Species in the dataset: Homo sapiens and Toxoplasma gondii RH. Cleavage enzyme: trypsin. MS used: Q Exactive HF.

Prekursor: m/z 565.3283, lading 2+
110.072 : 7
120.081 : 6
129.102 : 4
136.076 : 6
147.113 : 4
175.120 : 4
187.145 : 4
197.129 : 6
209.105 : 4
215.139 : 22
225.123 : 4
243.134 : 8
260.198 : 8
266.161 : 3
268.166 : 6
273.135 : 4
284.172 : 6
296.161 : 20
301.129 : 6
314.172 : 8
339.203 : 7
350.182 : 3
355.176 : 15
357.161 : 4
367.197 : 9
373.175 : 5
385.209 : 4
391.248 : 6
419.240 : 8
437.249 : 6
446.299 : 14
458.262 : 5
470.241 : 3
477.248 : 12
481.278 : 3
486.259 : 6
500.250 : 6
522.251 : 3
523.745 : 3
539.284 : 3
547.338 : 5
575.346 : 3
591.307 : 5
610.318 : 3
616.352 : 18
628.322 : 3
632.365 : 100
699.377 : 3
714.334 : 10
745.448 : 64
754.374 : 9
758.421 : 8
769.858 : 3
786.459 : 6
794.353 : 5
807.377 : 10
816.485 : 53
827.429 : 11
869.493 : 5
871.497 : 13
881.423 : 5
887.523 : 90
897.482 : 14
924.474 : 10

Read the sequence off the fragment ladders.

A neutral mass of 1128.642 Da follows from the precursor at m/z 565.3283 with charge 2+.

y series | from C-terminus | start H2O + H+ (19.018):
y1 147.113: +128.095 = K
y2 260.198: +113.085 = L/I
y4 446.299: +186.101 = possibly S + V
y5 575.346: +129.047 = E
y6 632.365: +57.019 = G
y7 745.448: +113.083 = L/I
y8 816.485: +71.037 = A
y9 887.523: +71.038 = A
The whole peptide (MH+) lies 242.13 above the last y ion, matching possibly E + L/I, or K + N

Series: b; read from: N-terminus; start: a proton (1.007):
b2 243.134: +242.127 = possibly E + L/I, or K + N
b3 314.172: +71.038 = A
b4 385.209: +71.037 = A

From these steps alone: [gap 242.127]AALGE[gap 186.101]LK. L = Leu or Ile.

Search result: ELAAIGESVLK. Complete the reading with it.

Gap 242.127 -> EL (242.127)
Gap 186.101 -> SV (186.100)
Total: 1128.639 Da calculated, 1128.642 Da from the precursor.

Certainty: 99%
Explained peaks:
mz,ion
147.113,y1
260.198,y2
446.299,y4
575.346,y5
632.365,y6
745.448,y7
816.485,y8
887.523,y9
243.134,b2
314.172,b3
385.209,b4
129.102,y1-H2O
225.123,b2-H2O
296.161,b3-H2O
367.197,b4-H2O
215.139,a2
373.175,GESV internal